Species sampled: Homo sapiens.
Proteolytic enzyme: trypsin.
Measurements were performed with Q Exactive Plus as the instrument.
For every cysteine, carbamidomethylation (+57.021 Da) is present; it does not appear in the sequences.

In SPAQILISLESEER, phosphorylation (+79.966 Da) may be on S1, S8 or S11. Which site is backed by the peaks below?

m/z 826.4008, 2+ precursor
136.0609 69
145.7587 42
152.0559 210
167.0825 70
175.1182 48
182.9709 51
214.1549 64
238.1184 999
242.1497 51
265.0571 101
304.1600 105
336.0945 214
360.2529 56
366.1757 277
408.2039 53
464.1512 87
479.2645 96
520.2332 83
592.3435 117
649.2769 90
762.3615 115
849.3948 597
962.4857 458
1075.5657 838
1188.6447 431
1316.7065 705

ion(s): y7 at 849.3948, y9 at 1075.5657 and y11 at 1316.7065 | fits: S1 | does not fit: S8. S1 fits y7 at 849.3948, y9 at 1075.5657 and y11 at 1316.7065; the alternative, S11, fails to. S1 is the site: S(+79.97)PAQILISLESEER.

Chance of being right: 99%
Fragment annotation: b3-98 (238.1184); y9 (1075.5657); y11 (1316.7065); y7 (849.3948); y8 (962.4857); y10 (1188.6447); b4-98 (366.1757); b3 (336.0945); b6-98 (592.3435); y6 (762.3615); y2 (304.1600); b2 (265.0571); b5-98 (479.2645); y5 (649.2769); b4 (464.1512); y4 (520.2332); b2-98 (167.0825); internal QI-28 (214.1549); internal QI (242.1497); y1 (175.1182)